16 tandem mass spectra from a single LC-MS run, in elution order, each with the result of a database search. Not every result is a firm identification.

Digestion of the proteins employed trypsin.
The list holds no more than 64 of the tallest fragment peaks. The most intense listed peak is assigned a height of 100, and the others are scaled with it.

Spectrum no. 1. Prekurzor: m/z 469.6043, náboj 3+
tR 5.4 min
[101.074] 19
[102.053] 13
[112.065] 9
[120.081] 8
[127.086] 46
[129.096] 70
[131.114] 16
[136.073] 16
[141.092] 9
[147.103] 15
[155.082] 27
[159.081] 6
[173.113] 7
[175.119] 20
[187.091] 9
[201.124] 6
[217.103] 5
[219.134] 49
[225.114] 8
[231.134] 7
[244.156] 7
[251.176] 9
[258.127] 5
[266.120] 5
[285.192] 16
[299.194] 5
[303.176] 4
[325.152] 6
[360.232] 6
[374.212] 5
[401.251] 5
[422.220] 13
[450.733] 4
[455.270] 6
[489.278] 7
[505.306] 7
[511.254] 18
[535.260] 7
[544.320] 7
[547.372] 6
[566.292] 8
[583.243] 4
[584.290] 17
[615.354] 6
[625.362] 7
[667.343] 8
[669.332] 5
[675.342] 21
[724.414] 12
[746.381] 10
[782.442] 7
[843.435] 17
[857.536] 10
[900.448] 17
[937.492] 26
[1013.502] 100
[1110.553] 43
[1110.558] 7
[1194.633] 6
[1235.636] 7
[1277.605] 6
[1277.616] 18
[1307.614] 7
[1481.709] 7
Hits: none found

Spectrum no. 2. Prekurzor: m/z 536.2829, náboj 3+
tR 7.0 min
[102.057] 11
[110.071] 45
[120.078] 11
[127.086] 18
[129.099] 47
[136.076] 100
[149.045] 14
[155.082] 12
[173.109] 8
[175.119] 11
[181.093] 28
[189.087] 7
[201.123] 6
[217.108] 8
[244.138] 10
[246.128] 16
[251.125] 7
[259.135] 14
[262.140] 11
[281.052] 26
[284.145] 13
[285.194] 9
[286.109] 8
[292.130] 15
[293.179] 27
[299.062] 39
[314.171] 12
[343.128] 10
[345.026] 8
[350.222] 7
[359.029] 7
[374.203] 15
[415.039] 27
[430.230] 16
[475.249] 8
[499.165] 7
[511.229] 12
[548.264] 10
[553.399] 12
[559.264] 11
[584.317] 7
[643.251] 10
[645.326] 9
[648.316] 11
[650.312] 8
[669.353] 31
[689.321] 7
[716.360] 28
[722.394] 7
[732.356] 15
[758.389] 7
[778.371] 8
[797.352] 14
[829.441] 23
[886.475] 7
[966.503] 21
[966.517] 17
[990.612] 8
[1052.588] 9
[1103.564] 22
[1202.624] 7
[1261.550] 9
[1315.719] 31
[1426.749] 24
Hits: {"YQLVHHIATNPADK": "99%"}
Modified residues: none
Peak assignments: 110.071 imm(H), 136.076 imm(Y), 262.140 y2, 292.130 b2, 350.222 LVH internal, 430.230 y4, 475.249 y9-NH3(2+), 645.326 y6, 716.360 y7, 722.394 y13(2+), 829.441 y8, 966.503 y9, 1103.564 y10, 1202.624 y11, 1315.719 y12, 1426.749 y13-NH3

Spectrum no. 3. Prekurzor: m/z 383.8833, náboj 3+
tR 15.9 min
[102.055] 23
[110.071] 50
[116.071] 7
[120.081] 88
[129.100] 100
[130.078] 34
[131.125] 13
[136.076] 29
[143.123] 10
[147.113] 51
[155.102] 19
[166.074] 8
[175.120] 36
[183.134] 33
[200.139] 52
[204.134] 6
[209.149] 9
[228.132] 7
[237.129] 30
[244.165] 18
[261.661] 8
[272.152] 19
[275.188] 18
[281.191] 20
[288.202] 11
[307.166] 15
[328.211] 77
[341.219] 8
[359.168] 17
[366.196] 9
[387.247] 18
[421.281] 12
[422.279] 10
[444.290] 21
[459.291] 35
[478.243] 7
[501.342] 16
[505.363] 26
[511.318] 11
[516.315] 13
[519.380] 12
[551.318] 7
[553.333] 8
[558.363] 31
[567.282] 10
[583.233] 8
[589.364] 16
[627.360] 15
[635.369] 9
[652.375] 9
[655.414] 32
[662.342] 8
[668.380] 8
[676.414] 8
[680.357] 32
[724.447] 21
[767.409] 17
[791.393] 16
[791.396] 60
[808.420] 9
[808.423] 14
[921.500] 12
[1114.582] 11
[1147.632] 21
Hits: {"NILQEEFKK at M+1": "95%"}
Modified residues: none
Peak assignments: 102.055 imm(E), 120.081 imm(F), 147.113 y1, 200.139 a2, 228.132 b2, 341.219 b3, 422.279 y3, 551.318 y4, 662.342 y5-H2O, 680.357 y5, 791.393 y6-NH3, 808.420 y6, 921.500 y7

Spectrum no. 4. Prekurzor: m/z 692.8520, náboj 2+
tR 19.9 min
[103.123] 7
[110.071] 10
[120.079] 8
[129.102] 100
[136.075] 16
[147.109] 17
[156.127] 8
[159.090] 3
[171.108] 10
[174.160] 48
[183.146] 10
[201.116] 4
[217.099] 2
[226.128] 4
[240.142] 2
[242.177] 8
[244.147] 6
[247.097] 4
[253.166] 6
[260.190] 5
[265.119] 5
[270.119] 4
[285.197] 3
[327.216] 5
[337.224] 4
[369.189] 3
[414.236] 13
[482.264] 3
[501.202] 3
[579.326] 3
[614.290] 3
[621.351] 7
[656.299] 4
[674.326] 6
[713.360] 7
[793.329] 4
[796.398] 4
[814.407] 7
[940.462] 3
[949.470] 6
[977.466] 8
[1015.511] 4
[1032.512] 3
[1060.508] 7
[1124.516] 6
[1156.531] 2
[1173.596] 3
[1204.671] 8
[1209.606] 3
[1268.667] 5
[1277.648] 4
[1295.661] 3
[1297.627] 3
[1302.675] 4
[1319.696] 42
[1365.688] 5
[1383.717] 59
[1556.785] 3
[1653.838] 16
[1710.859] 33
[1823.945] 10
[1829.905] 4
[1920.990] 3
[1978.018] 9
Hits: {"DRNDIVTYM(+15.99)LK at M+1": "45%", "DRNDLVTYM(+15.99)LK at M+1": "45%"}
The sequence fits with Ile and with Leu.
Peak assignments (top candidate): 129.102 y1-H2O, 136.075 imm(Y), 501.202 b4, 614.290 b5, 713.360 b6, 796.398 b7-H2O, 814.407 b7, 949.470 a8, 977.466 b8, 1060.508 b9-CH4SO, 1124.516 b9, 1173.596 b10-CH4SO, 1204.671 y10-CH4SO, 1268.667 y10

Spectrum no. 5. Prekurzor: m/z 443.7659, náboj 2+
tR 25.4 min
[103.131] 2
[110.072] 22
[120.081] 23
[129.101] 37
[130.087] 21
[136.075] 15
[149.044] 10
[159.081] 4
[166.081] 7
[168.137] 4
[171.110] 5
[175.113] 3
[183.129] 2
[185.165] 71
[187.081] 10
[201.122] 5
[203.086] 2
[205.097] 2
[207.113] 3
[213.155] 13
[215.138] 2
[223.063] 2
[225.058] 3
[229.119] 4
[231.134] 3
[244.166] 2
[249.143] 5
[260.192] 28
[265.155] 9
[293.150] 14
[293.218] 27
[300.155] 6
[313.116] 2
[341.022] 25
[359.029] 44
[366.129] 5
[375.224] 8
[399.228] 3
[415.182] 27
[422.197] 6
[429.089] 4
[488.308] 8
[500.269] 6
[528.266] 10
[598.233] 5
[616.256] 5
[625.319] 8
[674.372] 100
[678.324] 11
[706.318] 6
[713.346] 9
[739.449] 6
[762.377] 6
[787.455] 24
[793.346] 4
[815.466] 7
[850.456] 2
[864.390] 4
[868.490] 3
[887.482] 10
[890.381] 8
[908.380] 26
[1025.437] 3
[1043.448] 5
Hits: {"VIGEIDIK": "99%"}
Modified residues: none
Peak assignments: 129.101 y1-H2O, 130.087 y1-NH3, 185.165 a2, 300.155 IGE internal, 375.224 y3, 415.182 GEID internal, 488.308 y4, 674.372 y6, 787.455 y7

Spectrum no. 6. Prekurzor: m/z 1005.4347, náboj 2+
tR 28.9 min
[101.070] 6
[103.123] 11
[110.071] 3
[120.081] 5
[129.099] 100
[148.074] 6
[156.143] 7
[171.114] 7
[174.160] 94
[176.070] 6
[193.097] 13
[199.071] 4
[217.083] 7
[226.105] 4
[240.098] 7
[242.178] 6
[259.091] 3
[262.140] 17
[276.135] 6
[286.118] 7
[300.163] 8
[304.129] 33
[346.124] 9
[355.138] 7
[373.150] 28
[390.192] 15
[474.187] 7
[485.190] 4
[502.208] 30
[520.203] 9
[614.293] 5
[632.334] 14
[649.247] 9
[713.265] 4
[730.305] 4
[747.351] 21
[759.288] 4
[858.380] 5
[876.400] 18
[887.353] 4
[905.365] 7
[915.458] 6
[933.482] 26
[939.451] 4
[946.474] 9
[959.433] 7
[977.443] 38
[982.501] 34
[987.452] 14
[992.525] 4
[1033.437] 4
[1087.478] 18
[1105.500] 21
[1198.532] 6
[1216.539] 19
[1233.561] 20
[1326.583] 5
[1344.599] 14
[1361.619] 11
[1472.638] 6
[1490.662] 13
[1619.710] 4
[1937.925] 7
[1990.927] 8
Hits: {"(+27.99)-FQSEEQQQTEDELQDK": "90%"}
Modified residues: formylation on the N-terminus
Peak assignments: 101.070 imm(Q), 120.081 imm(F), 148.074 a1, 176.070 b1, 199.071 SE-H2O internal, 217.083 SE internal, 259.091 EE internal, 262.140 y2, 276.135 a2, 286.118 b2-H2O, 304.129 b2, 346.124 SEE internal, 373.150 b3-H2O, 474.187 QSEE internal, 520.203 b4, 632.334 y5, 649.247 b5, 747.351 y6, 759.288 b6-H2O, 858.380 y7-H2O, 876.400 y7, 887.353 b7-H2O, 905.365 b7, 959.433 y8-H2O, 977.443 y8, 1087.478 y9-H2O, 1105.500 y9, 1216.539 y10-NH3, 1233.561 y10, 1344.599 y11-NH3, 1361.619 y11, 1472.638 y12-H2O, 1490.662 y12, 1619.710 y13

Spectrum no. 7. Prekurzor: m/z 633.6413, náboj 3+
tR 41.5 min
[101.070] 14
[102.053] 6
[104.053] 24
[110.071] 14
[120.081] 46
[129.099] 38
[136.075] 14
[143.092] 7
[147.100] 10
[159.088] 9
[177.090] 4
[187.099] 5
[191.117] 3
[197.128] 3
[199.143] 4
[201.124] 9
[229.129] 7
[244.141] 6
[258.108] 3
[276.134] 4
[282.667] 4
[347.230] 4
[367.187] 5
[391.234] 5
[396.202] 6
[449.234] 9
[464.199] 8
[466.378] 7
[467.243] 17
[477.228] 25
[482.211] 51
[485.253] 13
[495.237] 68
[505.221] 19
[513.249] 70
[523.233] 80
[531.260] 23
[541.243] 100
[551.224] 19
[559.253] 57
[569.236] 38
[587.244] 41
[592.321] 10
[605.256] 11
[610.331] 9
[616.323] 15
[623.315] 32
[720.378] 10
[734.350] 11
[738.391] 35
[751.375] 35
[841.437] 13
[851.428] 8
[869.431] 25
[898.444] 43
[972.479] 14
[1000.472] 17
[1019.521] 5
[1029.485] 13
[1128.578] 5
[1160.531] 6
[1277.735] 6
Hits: {"EQRPVQMMFQEATFR at M+1": "99%"}
Modified residues: none
Peak assignments: 101.070 imm(Q), 102.053 a1, 104.053 imm(M), 120.081 imm(F), 258.108 b2, 367.187 y6-H2O(2+), 396.202 b3-H2O, 592.321 b5-H2O, 610.331 b5, 623.315 y5, 720.378 b6-H2O, 734.350 y6-NH3, 738.391 b6, 751.375 y6, 841.437 a7, 851.428 b7-H2O, 869.431 b7, 898.444 y7, 972.479 a8, 1000.472 b8, 1029.485 y8, 1160.531 y9

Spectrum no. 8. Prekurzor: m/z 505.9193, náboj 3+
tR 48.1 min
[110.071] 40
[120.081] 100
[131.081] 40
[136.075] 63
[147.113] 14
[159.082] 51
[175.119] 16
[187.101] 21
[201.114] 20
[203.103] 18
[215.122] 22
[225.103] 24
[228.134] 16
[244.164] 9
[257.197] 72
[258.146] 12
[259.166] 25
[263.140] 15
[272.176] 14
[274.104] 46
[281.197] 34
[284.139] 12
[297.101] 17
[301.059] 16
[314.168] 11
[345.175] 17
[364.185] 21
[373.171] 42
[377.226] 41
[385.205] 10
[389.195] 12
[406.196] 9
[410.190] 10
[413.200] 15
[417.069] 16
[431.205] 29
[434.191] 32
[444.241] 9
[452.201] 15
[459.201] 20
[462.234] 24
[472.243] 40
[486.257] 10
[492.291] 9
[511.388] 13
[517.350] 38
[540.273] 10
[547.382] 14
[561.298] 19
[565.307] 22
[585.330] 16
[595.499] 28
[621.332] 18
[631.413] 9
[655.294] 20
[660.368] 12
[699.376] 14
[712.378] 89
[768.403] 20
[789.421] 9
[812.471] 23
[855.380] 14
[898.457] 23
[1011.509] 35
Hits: {"SHPWFAEVVWEK at M+1": "80%"}
Peak assignments: 110.071 imm(H), 120.081 imm(F), 147.113 y1, 258.146 y2-H2O, 462.234 y3, 561.298 y4, 655.294 b5, 660.368 y5, 789.421 y6, 855.380 b7

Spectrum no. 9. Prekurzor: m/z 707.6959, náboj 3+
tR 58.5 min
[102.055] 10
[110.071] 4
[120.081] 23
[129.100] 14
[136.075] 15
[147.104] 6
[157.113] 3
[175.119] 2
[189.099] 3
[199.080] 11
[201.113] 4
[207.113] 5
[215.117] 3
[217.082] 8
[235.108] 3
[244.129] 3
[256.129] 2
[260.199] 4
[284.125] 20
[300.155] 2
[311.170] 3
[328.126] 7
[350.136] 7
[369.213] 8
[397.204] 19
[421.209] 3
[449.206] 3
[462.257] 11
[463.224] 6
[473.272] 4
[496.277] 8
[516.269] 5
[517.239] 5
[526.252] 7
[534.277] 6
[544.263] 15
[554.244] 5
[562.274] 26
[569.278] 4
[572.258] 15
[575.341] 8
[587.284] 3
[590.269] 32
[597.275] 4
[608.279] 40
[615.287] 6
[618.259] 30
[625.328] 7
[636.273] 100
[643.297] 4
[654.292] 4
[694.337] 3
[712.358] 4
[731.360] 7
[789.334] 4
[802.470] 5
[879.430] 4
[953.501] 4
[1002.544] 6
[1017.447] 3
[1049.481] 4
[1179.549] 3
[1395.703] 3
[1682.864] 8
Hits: {"YADVLAGVNDTAENLIN(+0.98)SIK": "85%"}
Modified residues: deamidation on N17
Peak assignments: 102.055 imm(E), 136.075 imm(Y), 207.113 a2, 235.108 b2, 260.199 y2, 350.136 b3, 421.209 a4, 449.206 b4, 462.257 y4, 575.341 y5, 802.470 y7, 1002.544 y9

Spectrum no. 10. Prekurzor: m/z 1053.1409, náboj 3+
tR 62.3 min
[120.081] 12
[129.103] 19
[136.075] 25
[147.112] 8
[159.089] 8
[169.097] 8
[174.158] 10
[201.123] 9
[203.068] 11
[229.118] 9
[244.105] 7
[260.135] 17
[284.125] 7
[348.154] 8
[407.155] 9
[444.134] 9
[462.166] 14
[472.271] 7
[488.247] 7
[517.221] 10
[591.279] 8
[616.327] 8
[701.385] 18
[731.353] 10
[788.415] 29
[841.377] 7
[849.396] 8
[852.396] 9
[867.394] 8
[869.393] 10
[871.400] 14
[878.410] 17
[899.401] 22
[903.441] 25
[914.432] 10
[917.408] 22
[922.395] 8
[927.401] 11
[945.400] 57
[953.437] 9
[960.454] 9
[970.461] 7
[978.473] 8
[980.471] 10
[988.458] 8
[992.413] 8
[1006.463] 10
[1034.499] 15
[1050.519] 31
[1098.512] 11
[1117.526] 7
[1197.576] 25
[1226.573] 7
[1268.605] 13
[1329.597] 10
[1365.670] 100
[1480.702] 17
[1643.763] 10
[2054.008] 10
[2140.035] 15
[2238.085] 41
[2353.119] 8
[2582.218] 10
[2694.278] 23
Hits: {"GDSDSPYSIYDQLAYDPAFFDSPDDVKK at M+2": "99%"}
Modified residues: none
Peak assignments: 120.081 imm(F), 129.103 y1-H2O, 136.075 imm(Y), 147.112 y1, 169.097 PA internal, 201.123 SI internal, 203.068 DS internal, 284.125 DPA internal, 348.154 SPY internal, 407.155 YDQ internal, 444.134 b5-H2O, 472.271 y4-NH3, 701.385 y6, 788.415 y7, 849.396 y15-NH3(2+), 903.441 y8, 914.432 y16(2+), 922.395 b9, 978.473 y17(2+), 1050.519 y9, 1117.526 y19(2+), 1197.576 y10, 1268.605 y11, 1365.670 y12, 1480.702 y13, 1643.763 y14, 2694.278 y23

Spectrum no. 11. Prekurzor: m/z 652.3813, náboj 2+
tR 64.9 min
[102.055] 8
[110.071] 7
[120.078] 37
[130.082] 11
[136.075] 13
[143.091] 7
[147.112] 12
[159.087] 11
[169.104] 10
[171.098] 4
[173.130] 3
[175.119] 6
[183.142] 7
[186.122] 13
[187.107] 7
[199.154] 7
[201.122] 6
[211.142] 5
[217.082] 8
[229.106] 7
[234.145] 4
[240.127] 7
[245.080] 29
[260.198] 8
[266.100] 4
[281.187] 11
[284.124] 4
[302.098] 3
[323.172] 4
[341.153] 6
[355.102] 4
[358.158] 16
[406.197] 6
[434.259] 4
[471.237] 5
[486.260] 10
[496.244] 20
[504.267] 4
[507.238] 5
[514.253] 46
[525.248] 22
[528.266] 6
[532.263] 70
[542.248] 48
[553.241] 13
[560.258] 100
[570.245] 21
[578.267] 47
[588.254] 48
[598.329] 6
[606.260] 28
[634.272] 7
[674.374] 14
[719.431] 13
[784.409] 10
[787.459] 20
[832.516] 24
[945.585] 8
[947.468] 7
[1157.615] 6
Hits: {"DELIIATISSLK at M+1": "90%"}
Modified residues: none
Peak assignments: 102.055 imm(E), 147.112 y1, 217.082 a2, 245.080 b2, 260.198 y2, 358.158 b3, 434.259 y4, 471.237 b4, 719.431 y7, 832.516 y8, 945.585 y9

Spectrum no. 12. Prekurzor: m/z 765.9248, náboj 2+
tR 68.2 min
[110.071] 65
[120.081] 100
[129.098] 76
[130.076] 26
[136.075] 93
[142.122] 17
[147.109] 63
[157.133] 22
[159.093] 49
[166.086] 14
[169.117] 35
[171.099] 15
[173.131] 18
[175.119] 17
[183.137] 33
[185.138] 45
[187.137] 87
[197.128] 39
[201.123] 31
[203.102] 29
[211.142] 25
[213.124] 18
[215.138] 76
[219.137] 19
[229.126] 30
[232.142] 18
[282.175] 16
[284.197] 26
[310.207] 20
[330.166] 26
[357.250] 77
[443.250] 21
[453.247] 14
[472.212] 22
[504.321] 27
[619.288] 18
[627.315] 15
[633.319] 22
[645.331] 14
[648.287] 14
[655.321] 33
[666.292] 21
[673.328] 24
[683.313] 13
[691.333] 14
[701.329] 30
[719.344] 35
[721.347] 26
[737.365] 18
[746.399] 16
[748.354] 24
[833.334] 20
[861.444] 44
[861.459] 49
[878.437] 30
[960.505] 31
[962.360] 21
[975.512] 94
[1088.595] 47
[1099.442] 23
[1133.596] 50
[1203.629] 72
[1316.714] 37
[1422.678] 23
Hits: {"LTLDINS(+27.99)ELFPIK": "85%"}
Modified residues: formylation on S7
Peak assignments: 120.081 imm(F), 197.128 b2-H2O, 215.138 b2, 310.207 b3-H2O, 330.166 TLD internal, 357.250 y3, 443.250 b4, 504.321 y4, 861.459 y7, 975.512 y8, 1088.595 y9, 1203.629 y10, 1316.714 y11

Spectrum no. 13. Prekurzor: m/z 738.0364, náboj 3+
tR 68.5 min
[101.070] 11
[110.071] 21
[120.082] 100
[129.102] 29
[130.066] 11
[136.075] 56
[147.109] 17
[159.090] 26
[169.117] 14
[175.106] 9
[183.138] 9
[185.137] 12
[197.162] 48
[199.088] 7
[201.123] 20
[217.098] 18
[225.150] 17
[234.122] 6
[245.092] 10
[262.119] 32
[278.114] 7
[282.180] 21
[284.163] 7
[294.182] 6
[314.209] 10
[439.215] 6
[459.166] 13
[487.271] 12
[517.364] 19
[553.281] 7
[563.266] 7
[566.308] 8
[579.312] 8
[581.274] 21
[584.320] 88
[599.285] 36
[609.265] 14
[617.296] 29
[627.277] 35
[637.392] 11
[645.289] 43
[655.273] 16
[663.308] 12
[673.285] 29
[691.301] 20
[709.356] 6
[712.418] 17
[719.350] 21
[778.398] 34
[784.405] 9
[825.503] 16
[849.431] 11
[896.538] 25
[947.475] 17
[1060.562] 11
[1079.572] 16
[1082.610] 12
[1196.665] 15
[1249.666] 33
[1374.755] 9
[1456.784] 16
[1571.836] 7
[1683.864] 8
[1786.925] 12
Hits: {"FNYSQDFLNWALKPPGWK at M+1": "90%", "FNYSQ(+0.98)DFLNWALKPPGWK": "10%"}
A deamidated peptide is hard to tell from a heavier isotope of the unmodified one.
Modified residues: none
Peak assignments (top candidate): 101.070 imm(Q), 120.082 imm(F), 129.102 y1-H2O, 136.075 imm(Y), 159.090 imm(W), 234.122 a2, 245.092 b2-NH3, 262.119 b2, 487.271 y4, 584.320 y5, 712.418 y6, 825.503 y7, 896.538 y8, 1082.610 y9, 1196.665 y10, 1456.784 y12, 1571.836 y13, 1786.925 y15

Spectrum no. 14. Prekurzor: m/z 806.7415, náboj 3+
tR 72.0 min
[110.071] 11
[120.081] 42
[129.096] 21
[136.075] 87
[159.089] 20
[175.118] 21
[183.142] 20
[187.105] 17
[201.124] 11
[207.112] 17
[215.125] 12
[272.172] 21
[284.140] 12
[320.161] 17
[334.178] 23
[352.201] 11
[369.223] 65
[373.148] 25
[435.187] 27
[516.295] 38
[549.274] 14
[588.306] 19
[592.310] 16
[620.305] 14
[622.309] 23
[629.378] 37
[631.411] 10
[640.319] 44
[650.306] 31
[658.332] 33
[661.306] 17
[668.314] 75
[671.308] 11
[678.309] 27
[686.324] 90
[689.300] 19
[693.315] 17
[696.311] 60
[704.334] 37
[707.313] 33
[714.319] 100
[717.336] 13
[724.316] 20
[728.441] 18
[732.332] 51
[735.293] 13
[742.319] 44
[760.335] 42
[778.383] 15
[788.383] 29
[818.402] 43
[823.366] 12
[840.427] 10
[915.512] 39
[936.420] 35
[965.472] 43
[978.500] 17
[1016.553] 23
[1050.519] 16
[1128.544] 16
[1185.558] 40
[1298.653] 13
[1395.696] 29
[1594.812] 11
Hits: {"QADVVLMTYPLGYFTETSQPR at M+2": "90%"}
Modified residues: none
Peak assignments: 120.081 imm(F), 136.075 imm(Y), 175.118 y1, 272.172 y2, 334.178 LGY internal, 588.306 y5, 818.402 y7, 840.427 b8-H2O, 965.472 y8, 1128.544 y9, 1185.558 y10, 1298.653 y11, 1395.696 y12

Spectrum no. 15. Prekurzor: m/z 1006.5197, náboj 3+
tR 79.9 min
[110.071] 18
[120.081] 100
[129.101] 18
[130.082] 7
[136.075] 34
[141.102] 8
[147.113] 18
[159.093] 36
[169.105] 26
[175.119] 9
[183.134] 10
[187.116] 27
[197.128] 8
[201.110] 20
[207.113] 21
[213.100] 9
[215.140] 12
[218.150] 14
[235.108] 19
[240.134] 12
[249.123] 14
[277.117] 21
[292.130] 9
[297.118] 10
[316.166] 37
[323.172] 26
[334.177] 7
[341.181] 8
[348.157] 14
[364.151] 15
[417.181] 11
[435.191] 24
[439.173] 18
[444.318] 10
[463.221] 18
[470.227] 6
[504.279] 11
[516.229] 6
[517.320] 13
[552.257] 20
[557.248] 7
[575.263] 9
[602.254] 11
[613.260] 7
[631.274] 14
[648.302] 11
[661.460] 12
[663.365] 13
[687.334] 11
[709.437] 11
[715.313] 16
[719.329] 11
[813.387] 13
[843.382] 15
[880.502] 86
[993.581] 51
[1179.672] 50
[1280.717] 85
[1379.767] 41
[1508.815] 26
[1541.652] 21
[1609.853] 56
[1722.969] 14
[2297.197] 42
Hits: {"VSFEANASSAESLITEVTWIGNHQILAK at M+2": "99%"}
Modified residues: none
Peak assignments: 110.071 imm(H), 120.081 imm(F), 129.101 y1-H2O, 147.113 y1, 159.093 imm(W), 197.128 IT-H2O internal, 207.113 SF-CO internal, 215.140 IT internal, 218.150 y2, 235.108 SF internal, 249.123 FE-CO internal, 277.117 FE internal, 316.166 b3-H2O, 334.177 b3, 348.157 FEA internal, 364.151 SFE internal, 435.191 SFEA internal, 444.318 y4, 463.221 b4, 631.274 b6-NH3, 648.302 b6, 709.437 y6, 719.329 b7, 880.502 y8, 993.581 y9, 1179.672 y10, 1280.717 y11, 1379.767 y12, 1508.815 y13, 1609.853 y14, 1722.969 y15, 2297.197 y21

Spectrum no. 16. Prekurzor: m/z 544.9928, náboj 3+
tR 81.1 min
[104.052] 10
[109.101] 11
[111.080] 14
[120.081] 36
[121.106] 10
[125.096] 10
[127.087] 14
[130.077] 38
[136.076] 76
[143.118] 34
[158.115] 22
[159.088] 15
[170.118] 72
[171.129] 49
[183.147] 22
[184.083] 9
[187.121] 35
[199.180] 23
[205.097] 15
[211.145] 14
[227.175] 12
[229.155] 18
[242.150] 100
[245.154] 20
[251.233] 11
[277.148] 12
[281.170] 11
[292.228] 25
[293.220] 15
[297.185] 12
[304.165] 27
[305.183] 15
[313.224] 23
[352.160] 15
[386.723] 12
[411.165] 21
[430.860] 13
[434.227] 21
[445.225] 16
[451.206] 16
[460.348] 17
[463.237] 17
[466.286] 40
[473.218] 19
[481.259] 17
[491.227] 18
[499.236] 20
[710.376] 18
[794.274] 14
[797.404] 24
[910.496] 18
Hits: {"LLTAPLLLSLYEASK at M+1": "80%"}
Peak assignments: 136.076 imm(Y), 199.180 a2, 227.175 b2, 305.183 y3, 434.227 y4, 710.376 y6, 797.404 y7, 910.496 y8